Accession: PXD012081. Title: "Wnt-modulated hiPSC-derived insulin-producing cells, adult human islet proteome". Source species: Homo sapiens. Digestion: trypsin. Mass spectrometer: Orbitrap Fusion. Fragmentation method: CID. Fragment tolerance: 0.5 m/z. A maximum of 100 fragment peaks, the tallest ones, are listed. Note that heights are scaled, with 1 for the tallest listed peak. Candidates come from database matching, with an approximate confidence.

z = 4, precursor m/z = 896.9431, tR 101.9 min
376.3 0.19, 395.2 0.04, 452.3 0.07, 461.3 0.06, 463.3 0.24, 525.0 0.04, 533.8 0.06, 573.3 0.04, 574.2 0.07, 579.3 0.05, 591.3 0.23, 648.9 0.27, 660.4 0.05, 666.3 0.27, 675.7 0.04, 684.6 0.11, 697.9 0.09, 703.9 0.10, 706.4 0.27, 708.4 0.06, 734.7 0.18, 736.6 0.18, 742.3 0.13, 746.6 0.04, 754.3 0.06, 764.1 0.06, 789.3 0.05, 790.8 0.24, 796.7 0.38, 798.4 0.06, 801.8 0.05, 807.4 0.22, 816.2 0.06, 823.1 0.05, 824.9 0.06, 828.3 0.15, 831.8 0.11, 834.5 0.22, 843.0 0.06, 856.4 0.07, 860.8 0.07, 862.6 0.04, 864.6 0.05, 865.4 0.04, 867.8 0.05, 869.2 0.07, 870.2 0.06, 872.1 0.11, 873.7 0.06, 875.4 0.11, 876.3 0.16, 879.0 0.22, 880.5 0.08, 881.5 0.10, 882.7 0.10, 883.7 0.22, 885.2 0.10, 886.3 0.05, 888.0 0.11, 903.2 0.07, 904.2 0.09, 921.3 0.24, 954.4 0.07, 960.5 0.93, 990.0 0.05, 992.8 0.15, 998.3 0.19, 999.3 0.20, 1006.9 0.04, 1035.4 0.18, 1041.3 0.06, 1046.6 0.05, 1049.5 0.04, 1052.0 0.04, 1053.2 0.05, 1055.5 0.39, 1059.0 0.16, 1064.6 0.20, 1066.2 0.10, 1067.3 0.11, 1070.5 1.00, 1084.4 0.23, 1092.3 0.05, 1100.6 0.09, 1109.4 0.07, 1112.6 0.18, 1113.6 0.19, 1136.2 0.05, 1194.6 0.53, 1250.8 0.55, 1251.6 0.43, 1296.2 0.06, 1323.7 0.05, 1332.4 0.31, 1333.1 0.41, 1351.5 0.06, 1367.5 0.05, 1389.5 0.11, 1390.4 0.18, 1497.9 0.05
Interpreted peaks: 376.3 [y1]; 463.3 [y2]; 573.3 [y3-H2O]; 579.3 [b3]; 591.3 [y3]; 706.4 [y4]; 708.4 [b4]; 789.3 [y5-H2O]; 807.4 [y5]; 921.3 [y6]; 999.3 [b14²⁺]; 1035.4 [b7-H2O]; 1055.5 [b15²⁺]; 1059.0 [y14²⁺]; 1084.4 [y7]; 1100.6 [y15-H2O²⁺]; 1194.6 [b17²⁺]; 1250.8 [b18²⁺]; 1333.1 [b19²⁺]; 1367.5 [b10]; 1389.5 [b20²⁺]; 1497.9 [b22²⁺]
Interpretation: (tmt)-SVYEDDDNEATGNK(tmt)IDYIYNTDQSK(tmt) (99%)
Modified residues: a TMT 6/10/11-plex tag on the N-terminus, a TMT 6/10/11-plex tag on K14 and a TMT 6/10/11-plex tag on K25
Molecular formula: C146[13C]12H241N34[15N]3O57
Backbone bonds with an ion: 14 of 24
From protein: Adhesion G protein-coupled receptor L3 (ADGRL3, Q9HAR2)
Neutral mass: 3583.743 Da
Order taken from the database: S1-Y3, D5-A10, G12-K14, D16-Y17